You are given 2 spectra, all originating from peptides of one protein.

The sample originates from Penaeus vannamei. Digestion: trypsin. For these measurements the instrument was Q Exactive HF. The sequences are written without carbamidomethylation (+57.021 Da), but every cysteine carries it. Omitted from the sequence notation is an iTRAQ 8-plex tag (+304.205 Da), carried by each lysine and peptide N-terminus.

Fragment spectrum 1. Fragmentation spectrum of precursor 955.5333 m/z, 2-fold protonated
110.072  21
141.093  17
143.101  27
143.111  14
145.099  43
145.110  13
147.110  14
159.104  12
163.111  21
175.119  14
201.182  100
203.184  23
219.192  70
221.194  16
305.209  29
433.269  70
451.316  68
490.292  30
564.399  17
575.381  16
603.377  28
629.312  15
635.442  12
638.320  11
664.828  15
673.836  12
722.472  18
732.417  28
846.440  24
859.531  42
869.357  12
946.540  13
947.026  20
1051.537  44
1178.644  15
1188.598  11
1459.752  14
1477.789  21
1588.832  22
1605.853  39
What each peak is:
110.072: imm. H
433.269: b1
451.316: y1
490.292: b2
564.399: y2
575.381: a3
603.377: b3
629.312: b9-H2O++
635.442: y3
638.320: b9++
664.828: b10-H2O++
673.836: b10++
722.472: y4
732.417: b4
859.531: y5
946.540: parent-H2O++
947.026: parent-NH3++
1051.537: b7
1178.644: y8
1188.598: b8
1459.752: b11
1477.789: y11
Peptide: QGIEGFDHSALK
Reliability: confident, 99%
Other candidates: -

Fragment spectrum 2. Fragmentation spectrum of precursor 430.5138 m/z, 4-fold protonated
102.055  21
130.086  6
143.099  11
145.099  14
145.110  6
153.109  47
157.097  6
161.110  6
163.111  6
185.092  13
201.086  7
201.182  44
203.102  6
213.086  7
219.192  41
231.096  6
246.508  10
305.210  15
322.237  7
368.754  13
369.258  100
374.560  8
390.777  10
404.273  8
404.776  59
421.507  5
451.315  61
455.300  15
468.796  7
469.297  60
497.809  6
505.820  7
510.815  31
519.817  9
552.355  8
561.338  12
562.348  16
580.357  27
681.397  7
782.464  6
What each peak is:
102.055: imm. E
185.092: int TT-H2O
201.086: int AE
203.102: int TT
213.086: int ET-H2O
231.096: int ET
305.210: cleaved tag
369.258: b1++
404.776: b2++
451.315: y1
469.297: b3++
510.815: b4-H2O++
519.817: b4++
561.338: b5-H2O++
562.348: y2-H2O
580.357: y2
Peptide: KAETTEK
Reliability: confident, 99%
Other candidates: -

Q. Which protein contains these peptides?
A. Beta-thymosin 3 (C7M84_021315, A0A423U8V3).

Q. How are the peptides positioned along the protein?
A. QGIEGFDHSALK (499-510), KAETTEK (511-517).

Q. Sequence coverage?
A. A total of 19 of 532 residues (4%).